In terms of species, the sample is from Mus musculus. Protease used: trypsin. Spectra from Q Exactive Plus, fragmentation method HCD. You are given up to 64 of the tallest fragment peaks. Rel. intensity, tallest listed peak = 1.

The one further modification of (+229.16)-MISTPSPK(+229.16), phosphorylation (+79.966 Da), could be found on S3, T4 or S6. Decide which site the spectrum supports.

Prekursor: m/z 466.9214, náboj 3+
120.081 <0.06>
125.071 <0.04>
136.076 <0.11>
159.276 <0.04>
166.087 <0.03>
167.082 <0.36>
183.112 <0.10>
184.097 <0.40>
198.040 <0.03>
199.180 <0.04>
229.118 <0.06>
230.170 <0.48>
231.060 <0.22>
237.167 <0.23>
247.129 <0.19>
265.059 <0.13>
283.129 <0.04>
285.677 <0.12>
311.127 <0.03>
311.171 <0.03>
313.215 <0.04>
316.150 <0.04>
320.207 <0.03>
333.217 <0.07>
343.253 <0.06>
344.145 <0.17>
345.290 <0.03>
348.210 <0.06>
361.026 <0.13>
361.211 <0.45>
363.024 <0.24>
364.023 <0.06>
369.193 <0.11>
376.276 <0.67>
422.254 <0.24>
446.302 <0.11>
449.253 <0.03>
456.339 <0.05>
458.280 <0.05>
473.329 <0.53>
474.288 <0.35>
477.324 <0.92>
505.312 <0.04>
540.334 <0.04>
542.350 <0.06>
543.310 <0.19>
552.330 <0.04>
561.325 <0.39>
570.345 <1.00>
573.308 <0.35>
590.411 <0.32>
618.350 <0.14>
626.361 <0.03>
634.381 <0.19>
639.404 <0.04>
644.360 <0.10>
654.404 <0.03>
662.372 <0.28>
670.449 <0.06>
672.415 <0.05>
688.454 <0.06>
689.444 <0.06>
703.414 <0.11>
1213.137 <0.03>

The position is S6, as in (+229.16)-MISTPS(+79.97)PK(+229.16). Judged by y4^2+ at 369.193 and b4 at 662.372, the fit is to S6 and not to T4. y4^2+ at 369.193, b3 at 561.325 and b4 at 662.372 can be explained by S6 but not by S3.

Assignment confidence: confident, 99%
Labelled peaks: {"376.276": "y1", "473.329": "y2", "230.170": "intact tag", "361.211": "b1", "561.325": "b3", "474.288": "b2", "662.372": "b4", "237.167": "y2^2+", "543.310": "b3-H2O", "634.381": "a4", "369.193": "y4^2+", "446.302": "a2", "644.360": "b4-H2O", "333.217": "a1", "542.350": "y3-H3PO4", "639.404": "y4-H3PO4", "320.207": "y4-H3PO4^2+"}